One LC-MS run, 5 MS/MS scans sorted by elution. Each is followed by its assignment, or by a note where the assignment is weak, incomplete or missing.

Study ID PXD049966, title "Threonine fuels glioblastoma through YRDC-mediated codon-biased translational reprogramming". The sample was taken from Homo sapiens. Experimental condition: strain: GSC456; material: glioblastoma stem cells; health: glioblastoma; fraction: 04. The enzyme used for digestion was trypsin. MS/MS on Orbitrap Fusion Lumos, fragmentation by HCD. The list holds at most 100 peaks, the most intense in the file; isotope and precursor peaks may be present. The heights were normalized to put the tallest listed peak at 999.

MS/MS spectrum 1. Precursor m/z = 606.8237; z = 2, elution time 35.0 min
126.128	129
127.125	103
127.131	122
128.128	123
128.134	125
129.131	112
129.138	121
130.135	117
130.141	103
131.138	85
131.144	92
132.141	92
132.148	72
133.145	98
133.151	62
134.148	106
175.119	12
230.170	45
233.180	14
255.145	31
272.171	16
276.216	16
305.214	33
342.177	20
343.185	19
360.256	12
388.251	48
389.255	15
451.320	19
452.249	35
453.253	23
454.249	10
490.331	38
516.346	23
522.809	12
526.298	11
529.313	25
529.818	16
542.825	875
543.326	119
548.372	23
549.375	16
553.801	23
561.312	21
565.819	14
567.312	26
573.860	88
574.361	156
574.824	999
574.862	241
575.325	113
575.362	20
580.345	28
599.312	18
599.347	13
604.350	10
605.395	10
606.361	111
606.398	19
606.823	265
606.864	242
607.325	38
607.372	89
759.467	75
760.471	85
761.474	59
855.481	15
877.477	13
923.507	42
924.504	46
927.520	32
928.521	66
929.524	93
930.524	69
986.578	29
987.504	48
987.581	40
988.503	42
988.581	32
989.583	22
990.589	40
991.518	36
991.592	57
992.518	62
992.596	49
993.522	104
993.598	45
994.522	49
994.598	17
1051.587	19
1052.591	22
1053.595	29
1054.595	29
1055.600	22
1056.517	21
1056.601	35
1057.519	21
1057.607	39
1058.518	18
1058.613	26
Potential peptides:
1. [+304.2071]-GM[+15.9949]VM[+15.9949]VSPR (confidence 85%)
Modified residues: a TMTpro tag on the N-terminus, oxidation on M2 and oxidation on M4; Monoisotopic mass: 1211.6327 Da; Mass error: +0.1 ppm; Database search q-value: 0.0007
Assigned peaks:
| m/z | ion |
|---|---|
| 175.119 | y1 |
| 272.171 | y2 |
| 255.145 | y2-NH3 |
| 342.177 | y3-NH3 |
| 877.477 | b6-CH4SO |
| 580.345 | a3 |
| 574.824 | p-CH4SO 2+ |
| 606.823 | p 2+ |
| 305.214 | tag ion |
| 126.128 | reporter ion |
| 127.125 | reporter ion |
| 127.131 | reporter ion |
| 128.128 | reporter ion |
| 128.134 | reporter ion |
| 129.131 | reporter ion |
| 129.138 | reporter ion |
| 130.135 | reporter ion |
| 130.141 | reporter ion |
| 131.138 | reporter ion |
| 131.144 | reporter ion |
| 132.141 | reporter ion |
| 132.148 | reporter ion |
| 133.145 | reporter ion |
| 133.151 | reporter ion |
| 134.148 | reporter ion |
| 575.325 | p-CH4SO 2+ iso1 |
| 607.325 | p 2+ iso1 |

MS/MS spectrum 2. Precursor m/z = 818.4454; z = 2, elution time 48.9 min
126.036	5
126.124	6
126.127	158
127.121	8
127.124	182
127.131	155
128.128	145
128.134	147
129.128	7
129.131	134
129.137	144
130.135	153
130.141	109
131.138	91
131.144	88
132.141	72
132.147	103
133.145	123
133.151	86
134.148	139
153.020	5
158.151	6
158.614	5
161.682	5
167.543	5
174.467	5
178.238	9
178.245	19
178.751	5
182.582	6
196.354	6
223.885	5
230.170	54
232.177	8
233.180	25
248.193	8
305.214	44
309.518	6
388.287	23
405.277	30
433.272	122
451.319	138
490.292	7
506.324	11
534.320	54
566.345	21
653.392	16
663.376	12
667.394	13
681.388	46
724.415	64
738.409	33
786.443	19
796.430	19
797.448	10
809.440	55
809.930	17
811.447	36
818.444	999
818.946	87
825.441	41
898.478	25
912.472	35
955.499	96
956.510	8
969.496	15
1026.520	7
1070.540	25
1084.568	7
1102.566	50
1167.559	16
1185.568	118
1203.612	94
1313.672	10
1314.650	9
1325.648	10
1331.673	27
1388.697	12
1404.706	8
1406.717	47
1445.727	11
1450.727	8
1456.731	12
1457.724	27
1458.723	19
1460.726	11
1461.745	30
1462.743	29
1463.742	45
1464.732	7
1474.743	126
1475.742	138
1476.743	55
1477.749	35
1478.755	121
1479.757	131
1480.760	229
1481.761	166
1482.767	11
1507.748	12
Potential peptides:
1. [+304.2071]-QTFGSSGTDK[+304.2071] (confidence 99%)
Modified residues: a TMTpro tag on the N-terminus and a TMTpro tag on K10; Monoisotopic mass: 1634.8761 Da; Mass error: +0.1 ppm; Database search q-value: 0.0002
Assigned peaks:
| m/z | ion |
|---|---|
| 451.319 | y1 |
| 566.345 | y2 |
| 667.394 | y3 |
| 724.415 | y4 |
| 811.447 | y5 |
| 898.478 | y6 |
| 955.499 | y7 |
| 1102.566 | y8 |
| 1203.612 | y9 |
| 433.272 | b1 |
| 534.320 | b2 |
| 681.388 | b3 |
| 738.409 | b4 |
| 825.441 | b5 |
| 912.472 | b6 |
| 969.496 | b7 |
| 1070.540 | b8 |
| 1185.568 | b9 |
| 663.376 | b3-H2O |
| 1167.559 | b9-H2O |
| 405.277 | a1 |
| 506.324 | a2 |
| 653.392 | a3 |
| 797.448 | a5 |
| 809.440 | p-H2O 2+ |
| 809.930 | p-NH3 2+ |
| 818.444 | p 2+ |
| 305.214 | tag ion |
| 126.124 | reporter ion |
| 126.127 | reporter ion |
| 127.121 | reporter ion |
| 127.124 | reporter ion |
| 127.131 | reporter ion |
| 128.128 | reporter ion |
| 128.134 | reporter ion |
| 129.128 | reporter ion |
| 129.131 | reporter ion |
| 129.137 | reporter ion |
| 130.135 | reporter ion |
| 130.141 | reporter ion |
| 131.138 | reporter ion |
| 131.144 | reporter ion |
| 132.141 | reporter ion |
| 132.147 | reporter ion |
| 133.145 | reporter ion |
| 133.151 | reporter ion |
| 134.148 | reporter ion |
| 818.946 | p 2+ iso1 |
| 956.510 | y7 iso1 |

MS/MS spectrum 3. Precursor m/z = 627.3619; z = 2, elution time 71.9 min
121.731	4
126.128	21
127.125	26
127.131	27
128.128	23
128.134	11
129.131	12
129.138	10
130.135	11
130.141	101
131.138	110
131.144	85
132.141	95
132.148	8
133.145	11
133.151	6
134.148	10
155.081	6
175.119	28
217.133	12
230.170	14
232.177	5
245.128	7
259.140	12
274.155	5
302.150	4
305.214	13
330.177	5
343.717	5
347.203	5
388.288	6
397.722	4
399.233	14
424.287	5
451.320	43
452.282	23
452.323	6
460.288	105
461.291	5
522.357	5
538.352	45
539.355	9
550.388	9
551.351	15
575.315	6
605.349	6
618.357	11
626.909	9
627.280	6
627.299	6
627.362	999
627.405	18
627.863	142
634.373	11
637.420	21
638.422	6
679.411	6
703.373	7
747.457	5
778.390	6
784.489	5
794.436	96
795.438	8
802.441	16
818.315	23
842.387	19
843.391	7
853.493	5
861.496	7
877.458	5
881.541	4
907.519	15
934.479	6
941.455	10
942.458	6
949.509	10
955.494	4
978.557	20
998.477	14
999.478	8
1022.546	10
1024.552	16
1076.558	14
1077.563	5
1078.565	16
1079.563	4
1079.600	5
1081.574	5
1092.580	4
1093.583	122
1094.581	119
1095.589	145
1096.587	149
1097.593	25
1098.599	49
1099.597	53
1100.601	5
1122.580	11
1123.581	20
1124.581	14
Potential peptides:
1. [+304.2071]-FVQDAITR (confidence 55%)
2. [+304.2071]-FVQDATIR (confidence 20%)
Assigned peaks for the first candidate:
| m/z | ion |
|---|---|
| 175.119 | y1 |
| 460.288 | y4 |
| 575.315 | y5 |
| 703.373 | y6 |
| 802.441 | y7 |
| 452.282 | b1 |
| 551.351 | b2 |
| 679.411 | b3 |
| 794.436 | b4 |
| 978.557 | b6 |
| 1079.600 | b7 |
| 259.140 | y2-NH3 |
| 424.287 | a1 |
| 618.357 | p-H2O 2+ |
| 627.362 | p 2+ |
| 305.214 | tag ion |
| 126.128 | reporter ion |
| 127.125 | reporter ion |
| 127.131 | reporter ion |
| 128.128 | reporter ion |
| 128.134 | reporter ion |
| 129.131 | reporter ion |
| 129.138 | reporter ion |
| 130.135 | reporter ion |
| 130.141 | reporter ion |
| 131.138 | reporter ion |
| 131.144 | reporter ion |
| 132.141 | reporter ion |
| 132.148 | reporter ion |
| 133.145 | reporter ion |
| 133.151 | reporter ion |
| 134.148 | reporter ion |
| 461.291 | y4 iso1 |
| 627.863 | p 2+ iso1 |
| 795.438 | b4 iso1 |

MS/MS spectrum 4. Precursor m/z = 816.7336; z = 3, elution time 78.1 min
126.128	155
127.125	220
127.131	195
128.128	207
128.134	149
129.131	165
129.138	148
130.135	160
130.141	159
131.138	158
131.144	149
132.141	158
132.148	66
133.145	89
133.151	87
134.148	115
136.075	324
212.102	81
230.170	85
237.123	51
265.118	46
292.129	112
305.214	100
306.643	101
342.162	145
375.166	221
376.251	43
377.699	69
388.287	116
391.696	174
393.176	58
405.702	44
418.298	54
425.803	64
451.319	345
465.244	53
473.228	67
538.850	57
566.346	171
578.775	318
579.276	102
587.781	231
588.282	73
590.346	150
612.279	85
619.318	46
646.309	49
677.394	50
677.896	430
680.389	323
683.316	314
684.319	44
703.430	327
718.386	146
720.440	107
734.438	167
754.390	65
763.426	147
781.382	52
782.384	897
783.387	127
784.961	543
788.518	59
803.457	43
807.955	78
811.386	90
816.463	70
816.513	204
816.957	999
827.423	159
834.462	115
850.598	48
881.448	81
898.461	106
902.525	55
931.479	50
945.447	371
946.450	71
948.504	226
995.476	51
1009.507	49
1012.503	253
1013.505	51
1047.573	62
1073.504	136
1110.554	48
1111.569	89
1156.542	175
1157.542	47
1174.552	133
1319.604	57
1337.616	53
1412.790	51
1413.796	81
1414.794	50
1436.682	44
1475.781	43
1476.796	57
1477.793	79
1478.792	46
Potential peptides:
1. [+304.2071]-C[+57.0215]M[+15.9949]AVYQTYVNAM[+15.9949]NDK[+304.2071] (confidence 99%)
Modified residues: a TMTpro tag on the N-terminus, carbamidomethylation on C1, oxidation on M2, oxidation on M12 and a TMTpro tag on K15; Monoisotopic mass: 2447.1780 Da; Mass error: +0.4 ppm; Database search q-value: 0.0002
Assigned peaks:
| m/z | ion |
|---|---|
| 451.319 | y1 |
| 566.346 | y2 |
| 680.389 | y3 |
| 827.423 | y4 |
| 898.461 | y5 |
| 1012.503 | y6 |
| 1111.569 | y7 |
| 465.244 | b1 |
| 612.279 | b2 |
| 683.316 | b3 |
| 782.384 | b4 |
| 945.447 | b5 |
| 1073.504 | b6 |
| 1174.552 | b7 |
| 1337.616 | b8 |
| 1436.682 | b9 |
| 763.426 | y4-CH4SO |
| 405.702 | y4-NH3 2+ |
| 834.462 | y5-CH4SO |
| 948.504 | y6-CH4SO |
| 995.476 | y6-NH3 |
| 1047.573 | y7-CH4SO |
| 619.318 | b3-CH4SO |
| 718.386 | b4-CH4SO |
| 881.448 | b5-CH4SO |
| 1009.507 | b6-CH4SO |
| 1110.554 | b7-CH4SO |
| 1156.542 | b7-H2O |
| 1319.604 | b8-H2O |
| 754.390 | a4 |
| 237.123 | int(TY-CO) |
| 265.118 | int(TY) |
| 292.129 | int(YQ) |
| 375.166 | int(YQT-H2O) |
| 393.176 | int(YQT) |
| 136.075 | immonium Y |
| 305.214 | tag ion |
| 126.128 | reporter ion |
| 127.125 | reporter ion |
| 127.131 | reporter ion |
| 128.128 | reporter ion |
| 128.134 | reporter ion |
| 129.131 | reporter ion |
| 129.138 | reporter ion |
| 130.135 | reporter ion |
| 130.141 | reporter ion |
| 131.138 | reporter ion |
| 131.144 | reporter ion |
| 132.141 | reporter ion |
| 132.148 | reporter ion |
| 133.145 | reporter ion |
| 133.151 | reporter ion |
| 134.148 | reporter ion |
| 684.319 | b3 iso1 |
| 783.387 | b4 iso1 |
| 946.450 | b5 iso1 |
| 1013.505 | y6 iso1 |
| 1157.542 | b7-H2O iso1 |

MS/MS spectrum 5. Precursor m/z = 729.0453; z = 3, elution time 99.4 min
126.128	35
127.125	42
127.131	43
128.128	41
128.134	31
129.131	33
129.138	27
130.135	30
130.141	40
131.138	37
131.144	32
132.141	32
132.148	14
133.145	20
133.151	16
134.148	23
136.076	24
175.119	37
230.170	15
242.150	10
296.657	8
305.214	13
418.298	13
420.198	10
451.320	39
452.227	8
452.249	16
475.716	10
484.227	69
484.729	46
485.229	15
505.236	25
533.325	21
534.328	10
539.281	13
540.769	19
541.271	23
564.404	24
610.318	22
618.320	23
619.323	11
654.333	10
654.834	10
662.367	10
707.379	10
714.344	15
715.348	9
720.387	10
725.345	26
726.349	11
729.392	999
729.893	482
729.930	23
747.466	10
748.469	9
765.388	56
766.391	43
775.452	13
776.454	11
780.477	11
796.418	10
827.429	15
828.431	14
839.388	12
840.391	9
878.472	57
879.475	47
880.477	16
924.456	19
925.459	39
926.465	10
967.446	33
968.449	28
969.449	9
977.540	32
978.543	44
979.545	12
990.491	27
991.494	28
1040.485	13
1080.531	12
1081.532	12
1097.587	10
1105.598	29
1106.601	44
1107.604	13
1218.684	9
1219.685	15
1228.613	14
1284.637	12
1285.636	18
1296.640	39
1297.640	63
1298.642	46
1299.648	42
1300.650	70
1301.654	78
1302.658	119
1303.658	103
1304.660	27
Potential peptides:
1. [+304.2071]-M[+15.9949]SADNQLQVIFITNDR (confidence 99%)
Modified residues: a TMTpro tag on the N-terminus and oxidation on M1; Monoisotopic mass: 2184.1170 Da; Mass error: -1.3 ppm; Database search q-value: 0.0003
Assigned peaks:
| m/z | ion |
|---|---|
| 175.119 | y1 |
| 505.236 | y4 |
| 618.320 | y5 |
| 765.388 | y6 |
| 878.472 | y7 |
| 977.540 | y8 |
| 1105.598 | y9 |
| 1218.684 | y10 |
| 452.249 | b1 |
| 539.281 | b2 |
| 610.318 | b3 |
| 725.345 | b4 |
| 839.388 | b5 |
| 967.446 | b6 |
| 1080.531 | b7 |
| 305.214 | tag ion |
| 126.128 | reporter ion |
| 127.125 | reporter ion |
| 127.131 | reporter ion |
| 128.128 | reporter ion |
| 128.134 | reporter ion |
| 129.131 | reporter ion |
| 129.138 | reporter ion |
| 130.135 | reporter ion |
| 130.141 | reporter ion |
| 131.138 | reporter ion |
| 131.144 | reporter ion |
| 132.141 | reporter ion |
| 132.148 | reporter ion |
| 133.145 | reporter ion |
| 133.151 | reporter ion |
| 134.148 | reporter ion |
| 619.323 | y5 iso1 |
| 726.349 | b4 iso1 |
| 766.391 | y6 iso1 |
| 840.391 | b5 iso1 |
| 879.475 | y7 iso1 |
| 880.477 | y7 iso2 |
| 968.449 | b6 iso1 |
| 969.449 | b6 iso2 |
| 1081.532 | b7 iso1 |